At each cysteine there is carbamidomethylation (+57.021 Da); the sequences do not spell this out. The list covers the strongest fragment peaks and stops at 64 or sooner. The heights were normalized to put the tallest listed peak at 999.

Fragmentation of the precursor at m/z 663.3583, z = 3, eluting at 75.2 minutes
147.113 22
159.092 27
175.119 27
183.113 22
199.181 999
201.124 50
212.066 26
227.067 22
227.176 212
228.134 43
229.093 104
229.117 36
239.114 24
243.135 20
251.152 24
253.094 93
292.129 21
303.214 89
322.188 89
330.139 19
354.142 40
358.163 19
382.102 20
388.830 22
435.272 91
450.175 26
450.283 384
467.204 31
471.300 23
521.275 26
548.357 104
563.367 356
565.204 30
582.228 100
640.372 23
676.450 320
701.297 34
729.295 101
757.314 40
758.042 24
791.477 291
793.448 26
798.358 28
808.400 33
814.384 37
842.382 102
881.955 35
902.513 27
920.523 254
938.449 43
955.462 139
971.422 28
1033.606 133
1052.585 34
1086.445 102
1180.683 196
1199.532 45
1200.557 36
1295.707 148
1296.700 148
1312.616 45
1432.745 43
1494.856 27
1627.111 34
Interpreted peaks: {"y_1": 147.113, "y_2": 303.214, "y_3": 450.283, "y_4": 563.367, "y_5": 676.450, "y_6": 791.477, "y_7": 920.523, "y_8": 1033.606, "y_9": 1180.683, "y_10": 1295.707, "b_2": 227.176, "b_7": 808.400, "b_8": 955.462, "b_11": 1312.616, "y_7-H2O": 902.513, "a_2": 199.181, "int. DL-CO": 201.124, "int. LN": 228.134, "int. NN": 229.093, "int. DL": 229.117, "int. TH": 239.114, "int. LE": 243.135, "int. HD": 253.094, "int. NNT": 330.139, "int. THD": 354.142, "int. LED": 358.163, "int. NNTH": 467.204, "y_10+i": 1296.700}
ID: LLNNTHDFLEDLIFRK
Reliability: firm
Other possibilities: none
Error: +0.2 ppm | Measured neutral mass: 1987.053 Da

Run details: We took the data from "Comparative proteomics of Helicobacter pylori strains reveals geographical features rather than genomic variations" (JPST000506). Digestion was done with trypsin.